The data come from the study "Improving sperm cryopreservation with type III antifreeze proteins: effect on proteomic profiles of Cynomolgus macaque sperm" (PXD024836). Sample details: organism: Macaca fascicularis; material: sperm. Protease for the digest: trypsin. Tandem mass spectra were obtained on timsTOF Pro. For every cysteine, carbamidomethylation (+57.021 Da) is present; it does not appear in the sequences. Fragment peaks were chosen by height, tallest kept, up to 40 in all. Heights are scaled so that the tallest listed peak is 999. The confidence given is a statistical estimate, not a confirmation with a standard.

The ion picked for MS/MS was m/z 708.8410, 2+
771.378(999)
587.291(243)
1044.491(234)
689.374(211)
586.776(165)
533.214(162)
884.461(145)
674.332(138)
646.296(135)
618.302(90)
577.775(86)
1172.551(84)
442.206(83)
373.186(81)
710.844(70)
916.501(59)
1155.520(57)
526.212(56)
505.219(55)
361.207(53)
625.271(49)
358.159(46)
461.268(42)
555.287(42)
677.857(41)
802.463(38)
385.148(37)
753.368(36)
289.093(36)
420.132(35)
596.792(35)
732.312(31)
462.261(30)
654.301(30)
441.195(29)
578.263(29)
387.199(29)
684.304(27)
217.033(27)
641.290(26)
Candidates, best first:
1. LMQCLPSPEDVK, probability 99%
Formula: C60H101N15O20S2 | Monoisotopic mass: 1415.6789 Da | Backbone bonds with an ion: 7 of 11 | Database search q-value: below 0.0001
Explained peaks:
y3	361.207
y5	587.291
y6	674.332
y7	771.378
y8	884.461
y9	1044.491
y10	1172.551
y10^2+	586.776
b3	373.186
b4	533.214
b5	646.296
y7-H2O	753.368
y10-NH3	1155.520
y10-H2O^2+	577.775
y10-NH3^2+	578.263
a4	505.219
a5	618.302
QC internal	289.093
MQC internal	420.132
PEDV internal	441.195
PSPED internal	526.212